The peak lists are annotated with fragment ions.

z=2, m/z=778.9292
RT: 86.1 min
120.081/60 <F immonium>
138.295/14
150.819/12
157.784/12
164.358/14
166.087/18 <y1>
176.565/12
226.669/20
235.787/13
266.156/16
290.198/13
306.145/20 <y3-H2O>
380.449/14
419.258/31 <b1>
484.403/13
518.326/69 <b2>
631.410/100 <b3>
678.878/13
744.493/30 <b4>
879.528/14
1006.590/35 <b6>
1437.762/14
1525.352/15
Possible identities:
#1 [+304.2071]-NVLIFDLGGGTF 0.99
Modified residues: a TMTpro tag on the N-terminus; Calculated mass: 1555.8571 Da; Explained intensity: 63%; Bond coverage: 6 of 11; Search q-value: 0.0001; Observed mass: 1555.844 Da; Cleavage: one end was not made by the enzyme; Order not fixed by the main ion series: F5-D6, L7-T11

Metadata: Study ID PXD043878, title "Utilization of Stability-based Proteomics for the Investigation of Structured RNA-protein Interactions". The sample was sourced from Homo sapiens. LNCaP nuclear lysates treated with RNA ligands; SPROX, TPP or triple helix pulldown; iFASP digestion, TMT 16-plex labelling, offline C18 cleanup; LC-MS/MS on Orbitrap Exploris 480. The sample: strain: LNCaP; material: nuclear lysate. Protease for the digest: trypsin. Spectra from Orbitrap Exploris 480, fragmentation method HCD.